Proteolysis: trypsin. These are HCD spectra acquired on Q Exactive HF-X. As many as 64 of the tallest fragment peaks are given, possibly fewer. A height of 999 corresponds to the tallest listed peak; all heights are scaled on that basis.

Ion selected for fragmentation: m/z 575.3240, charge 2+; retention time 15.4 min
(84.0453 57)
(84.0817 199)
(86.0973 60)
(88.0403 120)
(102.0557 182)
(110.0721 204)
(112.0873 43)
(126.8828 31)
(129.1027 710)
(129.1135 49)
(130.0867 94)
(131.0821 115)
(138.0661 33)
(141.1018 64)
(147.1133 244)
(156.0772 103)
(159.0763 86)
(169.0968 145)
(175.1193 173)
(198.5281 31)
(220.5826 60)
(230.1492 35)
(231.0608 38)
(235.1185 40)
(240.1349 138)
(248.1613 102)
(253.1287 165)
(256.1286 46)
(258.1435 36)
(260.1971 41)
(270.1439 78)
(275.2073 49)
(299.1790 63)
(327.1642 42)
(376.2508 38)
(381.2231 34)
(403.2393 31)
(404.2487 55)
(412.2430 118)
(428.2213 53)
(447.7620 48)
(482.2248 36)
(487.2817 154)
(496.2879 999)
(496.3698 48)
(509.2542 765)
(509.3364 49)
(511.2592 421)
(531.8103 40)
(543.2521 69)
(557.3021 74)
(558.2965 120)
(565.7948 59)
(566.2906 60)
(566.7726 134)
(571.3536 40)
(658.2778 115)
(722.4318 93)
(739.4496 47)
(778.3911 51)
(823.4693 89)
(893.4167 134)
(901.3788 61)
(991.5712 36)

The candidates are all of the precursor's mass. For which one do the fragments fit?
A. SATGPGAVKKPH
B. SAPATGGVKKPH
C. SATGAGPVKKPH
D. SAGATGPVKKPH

Select B (SAPATGGVKKPH). Counting the matched b and y ions gives 7 for A, 14 for B, 7 for C and 7 for D.

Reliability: 0.99
Fragment annotation: immonium K-NH3 84.0817; immonium H 110.0721; a2 131.0821; y1-H2O 138.0661; y1 156.0772; b2 159.0763; y2-H2O 235.1185; int. APA 240.1349; y2 253.1287; b3 256.1286; int. PAT 270.1439; b4 327.1642; y3 381.2231; y8-H2O^2+ 403.2393; y8^2+ 412.2430; b5 428.2213; y9^2+ 447.7620; y10-H2O^2+ 487.2817; y10^2+ 496.2879; y11^2+ 531.8103; y7 722.4318; y8 823.4693; y10 991.5712